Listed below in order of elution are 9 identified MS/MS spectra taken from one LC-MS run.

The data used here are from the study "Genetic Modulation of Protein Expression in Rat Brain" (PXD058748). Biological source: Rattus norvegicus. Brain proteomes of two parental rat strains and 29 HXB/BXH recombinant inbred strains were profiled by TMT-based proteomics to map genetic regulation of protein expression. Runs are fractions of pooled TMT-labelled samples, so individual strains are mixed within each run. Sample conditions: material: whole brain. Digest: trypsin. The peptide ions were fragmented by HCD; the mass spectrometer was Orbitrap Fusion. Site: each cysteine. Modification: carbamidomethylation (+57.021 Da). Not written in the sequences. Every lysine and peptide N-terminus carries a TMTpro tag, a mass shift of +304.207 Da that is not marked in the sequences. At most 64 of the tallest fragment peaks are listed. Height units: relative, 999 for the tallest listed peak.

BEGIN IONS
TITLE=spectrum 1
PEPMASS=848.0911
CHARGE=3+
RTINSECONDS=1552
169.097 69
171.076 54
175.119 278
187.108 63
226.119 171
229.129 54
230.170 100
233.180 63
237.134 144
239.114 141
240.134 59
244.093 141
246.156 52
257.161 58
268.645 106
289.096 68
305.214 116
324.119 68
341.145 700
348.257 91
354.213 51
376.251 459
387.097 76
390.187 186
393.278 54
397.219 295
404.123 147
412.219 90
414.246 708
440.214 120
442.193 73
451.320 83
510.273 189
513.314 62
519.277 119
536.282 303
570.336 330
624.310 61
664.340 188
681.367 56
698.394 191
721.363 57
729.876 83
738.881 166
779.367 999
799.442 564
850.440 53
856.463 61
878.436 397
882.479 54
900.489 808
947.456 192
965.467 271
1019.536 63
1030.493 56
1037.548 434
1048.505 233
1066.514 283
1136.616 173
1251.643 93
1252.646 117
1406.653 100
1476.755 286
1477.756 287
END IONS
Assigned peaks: 169.097 is internal PA, 175.119 is y1, 187.108 is internal VS, 226.119 is internal PQ, 229.129 is y2-NH3, 237.134 is internal VH, 239.114 is internal HT, 240.134 is internal PAA, 244.093 is internal QD, 246.156 is y2, 257.161 is y5++, 289.096 is internal CQ, 305.214 is cleaved tag, 341.145 is internal PQD, 348.257 is a1, 376.251 is b1, 397.219 is y4-NH3, 404.123 is internal CQD, 414.246 is y4, 440.214 is internal PQDV, 442.193 is internal TPQD, 510.273 is y10-H2O++, 513.314 is y5, 519.277 is y10++, 536.282 is b2, 570.336 is y6, 664.340 is b3, 681.367 is y7-NH3, 698.394 is y7, 729.876 is y14-H2O++, 738.881 is y14++, 779.367 is b4, 799.442 is y8, 850.440 is a5, 878.436 is b5, 882.479 is y9-H2O, 900.489 is y9, 947.456 is b6-H2O, 965.467 is b6, 1019.536 is y10-H2O, 1037.548 is y10, 1048.505 is b7-H2O, 1066.514 is b7, 1136.616 is y11, 1251.643 is y12, 1252.646 is y12 isotope, 1406.653 is b10, 1476.755 is y14, 1477.756 is y14 isotope
Leading candidate: ACQDVSTPQDVHTTQGVPAAR (0.99)
Matched intensity: 90%

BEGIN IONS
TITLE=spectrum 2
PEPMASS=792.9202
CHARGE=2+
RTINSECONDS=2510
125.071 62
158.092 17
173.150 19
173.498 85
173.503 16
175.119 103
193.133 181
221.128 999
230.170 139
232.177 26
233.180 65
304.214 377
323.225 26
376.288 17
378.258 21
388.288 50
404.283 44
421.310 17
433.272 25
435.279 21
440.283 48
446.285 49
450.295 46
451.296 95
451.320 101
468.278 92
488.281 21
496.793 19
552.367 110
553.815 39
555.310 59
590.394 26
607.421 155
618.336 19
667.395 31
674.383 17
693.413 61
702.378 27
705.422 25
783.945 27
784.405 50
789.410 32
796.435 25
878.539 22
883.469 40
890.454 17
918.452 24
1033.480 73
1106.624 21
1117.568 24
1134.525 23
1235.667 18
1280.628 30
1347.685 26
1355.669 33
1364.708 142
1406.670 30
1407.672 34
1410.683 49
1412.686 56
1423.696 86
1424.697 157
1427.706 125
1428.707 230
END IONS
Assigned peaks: 440.283 is a1, 451.320 is y1, 468.278 is b1, 552.367 is y2, 555.310 is b2, 667.395 is y3, 674.383 is a3, 702.378 is b3, 784.405 is prec-NH3++, 789.410 is b4, 796.435 is y4, 883.469 is y5, 890.454 is a5, 918.452 is b5, 1033.480 is b6, 1117.568 is y7, 1134.525 is b7
Leading candidate: YSFSEDTK (0.99)
Matched intensity: 17%

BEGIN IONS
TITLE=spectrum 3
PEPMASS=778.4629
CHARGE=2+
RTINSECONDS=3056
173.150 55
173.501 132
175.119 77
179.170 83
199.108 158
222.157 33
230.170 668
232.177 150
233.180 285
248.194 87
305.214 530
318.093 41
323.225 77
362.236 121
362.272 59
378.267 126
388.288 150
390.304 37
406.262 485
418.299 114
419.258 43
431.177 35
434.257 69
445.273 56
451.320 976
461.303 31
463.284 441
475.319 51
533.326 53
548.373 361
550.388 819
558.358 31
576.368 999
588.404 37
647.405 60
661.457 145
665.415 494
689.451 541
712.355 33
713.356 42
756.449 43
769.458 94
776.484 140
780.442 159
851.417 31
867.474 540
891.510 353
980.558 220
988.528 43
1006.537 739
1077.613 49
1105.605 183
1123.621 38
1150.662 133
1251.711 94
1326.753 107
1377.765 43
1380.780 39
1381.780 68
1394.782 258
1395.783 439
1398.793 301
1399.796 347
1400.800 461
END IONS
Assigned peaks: 305.214 is cleaved tag, 318.093 is internal SDD, 378.267 is a1, 406.262 is b1, 431.177 is internal ISDD, 445.273 is b2-H2O, 451.320 is y1, 463.284 is b2, 548.373 is a3, 550.388 is y2, 558.358 is b3-H2O, 576.368 is b3, 647.405 is y3-H2O, 661.457 is a4, 665.415 is y3, 689.451 is b4, 769.458 is prec-H2O++, 776.484 is b5, 780.442 is y4, 867.474 is y5, 891.510 is b6, 980.558 is y6, 988.528 is b7-H2O, 1006.537 is b7, 1077.613 is a8, 1105.605 is b8, 1150.662 is y8
Leading candidate: TGLISDDVK (0.99)
Matched intensity: 64%

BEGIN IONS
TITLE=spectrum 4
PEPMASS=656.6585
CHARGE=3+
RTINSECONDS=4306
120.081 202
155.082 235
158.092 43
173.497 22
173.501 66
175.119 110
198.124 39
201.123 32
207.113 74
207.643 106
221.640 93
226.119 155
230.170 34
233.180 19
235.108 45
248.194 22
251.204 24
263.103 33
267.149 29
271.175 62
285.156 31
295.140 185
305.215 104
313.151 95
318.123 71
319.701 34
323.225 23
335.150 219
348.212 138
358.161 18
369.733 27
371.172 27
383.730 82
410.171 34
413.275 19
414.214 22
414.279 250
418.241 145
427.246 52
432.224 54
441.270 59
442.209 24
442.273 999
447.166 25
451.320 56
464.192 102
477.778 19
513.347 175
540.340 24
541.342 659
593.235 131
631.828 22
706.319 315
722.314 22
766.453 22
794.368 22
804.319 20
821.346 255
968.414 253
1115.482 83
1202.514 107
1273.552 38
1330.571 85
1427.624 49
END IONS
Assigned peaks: 120.081 is imm F, 155.082 is internal PG, 158.092 is y1-NH3, 175.119 is y1, 207.113 is internal SF-CO, 221.640 is b1++, 226.119 is internal PGA, 235.108 is internal SF, 263.103 is internal FD, 271.175 is b2++, 305.215 is cleaved tag, 313.151 is internal PGAS, 318.123 is y2-NH3, 319.701 is b3++, 335.150 is y2, 348.212 is b4++, 358.161 is internal DIE, 383.730 is b5++, 410.171 is internal FFD, 414.279 is a1, 418.241 is b6-H2O++, 427.246 is b6++, 442.273 is b1, 447.166 is y3-NH3, 464.192 is y3, 513.347 is a2, 541.342 is b2, 593.235 is y4, 631.828 is b9++, 706.319 is y5, 766.453 is b5, 804.319 is y6-NH3, 821.346 is y6, 968.414 is y7, 1115.482 is y8, 1202.514 is y9, 1273.552 is y10, 1330.571 is y11, 1427.624 is y12
Leading candidate: HVPGASFFDIEECR (0.99)
Matched intensity: 85%

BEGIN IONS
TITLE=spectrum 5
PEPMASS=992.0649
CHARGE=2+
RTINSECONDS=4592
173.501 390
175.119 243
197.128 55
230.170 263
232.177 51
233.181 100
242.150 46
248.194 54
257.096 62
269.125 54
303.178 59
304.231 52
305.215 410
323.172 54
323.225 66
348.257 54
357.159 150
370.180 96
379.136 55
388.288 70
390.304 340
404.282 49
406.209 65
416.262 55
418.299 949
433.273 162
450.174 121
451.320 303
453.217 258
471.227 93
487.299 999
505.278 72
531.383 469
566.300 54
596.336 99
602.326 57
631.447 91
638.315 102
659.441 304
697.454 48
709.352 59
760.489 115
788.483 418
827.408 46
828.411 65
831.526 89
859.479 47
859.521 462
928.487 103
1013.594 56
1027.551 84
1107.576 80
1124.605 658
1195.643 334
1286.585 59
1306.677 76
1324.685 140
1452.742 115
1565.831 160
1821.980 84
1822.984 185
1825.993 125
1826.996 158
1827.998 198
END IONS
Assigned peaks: 175.119 is y1, 242.150 is internal LQ, 303.178 is y2, 305.215 is cleaved tag, 323.172 is internal APGP, 390.304 is a1, 416.262 is y3, 418.299 is b1, 487.299 is y4, 505.278 is y10-H2O++, 531.383 is b2, 602.326 is y5, 631.447 is a3, 659.441 is b3, 760.489 is a4, 788.483 is b4, 831.526 is a5, 859.521 is b5, 1013.594 is b7, 1027.551 is y10, 1107.576 is y11-NH3, 1124.605 is y11, 1195.643 is y12, 1306.677 is y13-H2O, 1324.685 is y13, 1452.742 is y14, 1565.831 is y15
Leading candidate: LLQEAPGPATVDALQR (0.99)
Matched intensity: 63%

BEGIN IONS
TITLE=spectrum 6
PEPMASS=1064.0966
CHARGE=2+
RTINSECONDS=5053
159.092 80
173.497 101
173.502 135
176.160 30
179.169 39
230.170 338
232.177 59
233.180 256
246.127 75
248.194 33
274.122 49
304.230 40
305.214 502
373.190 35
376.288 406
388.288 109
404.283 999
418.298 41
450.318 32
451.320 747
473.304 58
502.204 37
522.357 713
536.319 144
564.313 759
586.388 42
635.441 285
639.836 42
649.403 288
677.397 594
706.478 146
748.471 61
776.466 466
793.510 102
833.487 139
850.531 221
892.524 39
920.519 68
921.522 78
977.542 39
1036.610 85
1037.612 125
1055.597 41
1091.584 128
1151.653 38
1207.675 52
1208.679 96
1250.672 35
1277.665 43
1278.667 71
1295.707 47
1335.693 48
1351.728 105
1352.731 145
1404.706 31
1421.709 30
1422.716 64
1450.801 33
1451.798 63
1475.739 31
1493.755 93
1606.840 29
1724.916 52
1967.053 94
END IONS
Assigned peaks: 159.092 is imm W, 246.127 is internal CI-CO, 274.122 is internal CI, 305.214 is cleaved tag, 373.190 is internal CIV, 376.288 is a1, 404.283 is b1, 451.320 is y1, 522.357 is y2, 536.319 is a2, 564.313 is b2, 635.441 is y3, 649.403 is a3, 677.397 is b3, 706.478 is y4, 748.471 is a4, 776.466 is b4, 793.510 is y5, 833.487 is b5, 850.531 is y6, 892.524 is a6, 920.519 is b6, 921.522 is b6 isotope, 977.542 is b7, 1036.610 is y7, 1091.584 is b8, 1207.675 is y9, 1277.665 is b9, 1351.728 is y11, 1352.731 is y11 isotope, 1421.709 is b11, 1450.801 is y12, 1475.739 is b12-NH3
Leading candidate: VCIVGSGNWGSAIAK (0.99)
Matched intensity: 77%

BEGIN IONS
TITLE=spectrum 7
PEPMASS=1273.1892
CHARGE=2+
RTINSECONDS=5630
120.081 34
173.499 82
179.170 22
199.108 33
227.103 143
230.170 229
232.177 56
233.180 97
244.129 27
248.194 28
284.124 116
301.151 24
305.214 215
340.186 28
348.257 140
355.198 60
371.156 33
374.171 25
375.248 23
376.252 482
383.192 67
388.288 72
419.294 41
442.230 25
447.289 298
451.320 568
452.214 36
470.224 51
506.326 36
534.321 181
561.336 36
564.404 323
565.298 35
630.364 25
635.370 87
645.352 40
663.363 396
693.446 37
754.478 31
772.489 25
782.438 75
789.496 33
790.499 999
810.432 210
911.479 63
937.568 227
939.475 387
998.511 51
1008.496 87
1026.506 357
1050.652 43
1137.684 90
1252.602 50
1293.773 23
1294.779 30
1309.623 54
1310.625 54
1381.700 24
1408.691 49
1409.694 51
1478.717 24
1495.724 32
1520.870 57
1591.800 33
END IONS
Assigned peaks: 120.081 is imm F, 199.108 is internal PE-CO, 227.103 is internal PE, 244.129 is internal GVS, 284.124 is internal PEG, 305.214 is cleaved tag, 340.186 is internal PEL, 348.257 is a1, 371.156 is internal SPEG, 374.171 is internal FPE, 376.252 is b1, 383.192 is internal PEGV, 419.294 is a2, 447.289 is b2, 451.320 is y1, 470.224 is internal PEGVS, 506.326 is a3, 534.321 is b3, 564.404 is y2, 635.370 is a4, 645.352 is b4-H2O, 663.363 is b4, 693.446 is y3, 772.489 is y4-H2O, 782.438 is a5, 790.499 is y4, 810.432 is b5, 911.479 is a6, 937.568 is y5, 939.475 is b6, 998.511 is a7, 1008.496 is b7-H2O, 1026.506 is b7, 1050.652 is y6, 1137.684 is y7, 1252.602 is b9, 1293.773 is y9, 1294.779 is y9 isotope, 1309.623 is b10, 1310.625 is b10 isotope, 1408.691 is b11, 1409.694 is b11 isotope, 1495.724 is b12
Leading candidate: AASEFESPEGVSLFPELK (0.99)
Matched intensity: 86%

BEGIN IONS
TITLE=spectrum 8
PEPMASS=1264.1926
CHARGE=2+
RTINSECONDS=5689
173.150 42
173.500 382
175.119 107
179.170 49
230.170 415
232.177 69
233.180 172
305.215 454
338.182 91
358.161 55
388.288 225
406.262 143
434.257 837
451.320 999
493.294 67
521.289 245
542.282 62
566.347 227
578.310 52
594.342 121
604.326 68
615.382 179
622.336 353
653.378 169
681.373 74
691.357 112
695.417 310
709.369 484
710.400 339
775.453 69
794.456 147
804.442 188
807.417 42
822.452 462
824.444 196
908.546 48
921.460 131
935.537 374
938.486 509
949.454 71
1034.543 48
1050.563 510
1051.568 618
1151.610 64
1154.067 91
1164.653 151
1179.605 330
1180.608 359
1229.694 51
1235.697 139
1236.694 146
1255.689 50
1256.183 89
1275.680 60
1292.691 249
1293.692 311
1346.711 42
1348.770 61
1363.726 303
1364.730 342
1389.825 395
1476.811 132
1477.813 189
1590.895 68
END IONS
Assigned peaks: 305.215 is cleaved tag, 358.161 is internal LDE, 406.262 is a1, 434.257 is b1, 451.320 is y1, 493.294 is a2, 521.289 is b2, 566.347 is y2, 594.342 is a3, 604.326 is b3-H2O, 622.336 is b3, 653.378 is y3, 681.373 is a4, 691.357 is b4-H2O, 709.369 is b4, 710.400 is y4, 794.456 is a5, 804.442 is b5-H2O, 807.417 is y5-NH3, 822.452 is b5, 824.444 is y5, 921.460 is y6-NH3, 935.537 is b6, 938.486 is y6, 1034.543 is y7-NH3, 1050.563 is b7, 1051.568 is y7, 1151.610 is a8, 1164.653 is y8, 1179.605 is b8, 1180.608 is b8 isotope, 1235.697 is y9, 1236.694 is y9 isotope, 1292.691 is b9, 1293.692 is b9 isotope, 1348.770 is y10, 1363.726 is b10, 1364.730 is b10 isotope, 1476.811 is b11, 1477.813 is y11
Leading candidate: ESTSLLDELALINNGSDK (0.99)
Matched intensity: 77%

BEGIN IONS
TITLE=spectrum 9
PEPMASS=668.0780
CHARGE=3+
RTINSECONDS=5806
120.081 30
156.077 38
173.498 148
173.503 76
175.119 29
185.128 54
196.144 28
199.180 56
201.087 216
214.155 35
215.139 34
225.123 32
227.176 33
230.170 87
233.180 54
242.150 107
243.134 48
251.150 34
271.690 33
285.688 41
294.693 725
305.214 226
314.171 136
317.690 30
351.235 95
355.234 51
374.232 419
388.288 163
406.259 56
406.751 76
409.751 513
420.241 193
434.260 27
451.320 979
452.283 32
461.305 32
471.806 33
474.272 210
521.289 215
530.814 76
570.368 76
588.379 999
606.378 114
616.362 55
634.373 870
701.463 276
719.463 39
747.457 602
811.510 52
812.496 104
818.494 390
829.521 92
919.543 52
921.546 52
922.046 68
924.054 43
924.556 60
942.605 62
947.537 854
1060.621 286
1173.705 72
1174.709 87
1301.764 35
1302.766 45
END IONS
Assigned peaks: 185.128 is internal LA, 199.180 is internal IL-CO, 201.087 is internal AE, 214.155 is internal LQ-CO, 215.139 is internal TI, 225.123 is internal EL-H2O, 227.176 is internal IL, 242.150 is internal LQ, 243.134 is internal EL, 251.150 is internal IH, 294.693 is y2++, 305.214 is cleaved tag, 314.171 is internal LAE, 351.235 is y3++, 355.234 is internal LLQ, 406.751 is y4-NH3++, 420.241 is b1, 451.320 is y1, 471.806 is y5++, 521.289 is b2, 570.368 is y2-H2O, 588.379 is y2, 606.378 is a3, 616.362 is b3-H2O, 634.373 is b3, 701.463 is y3, 719.463 is a4, 747.457 is b4, 811.510 is y4-H2O, 812.496 is y4-NH3, 818.494 is b5, 829.521 is y4, 919.543 is a6, 942.605 is y5, 947.537 is b6, 1060.621 is b7, 1173.705 is b8, 1174.709 is b8 isotope, 1301.764 is b9, 1302.766 is b9 isotope
Leading candidate: DTILAELLQIHK (0.99)
Matched intensity: 78%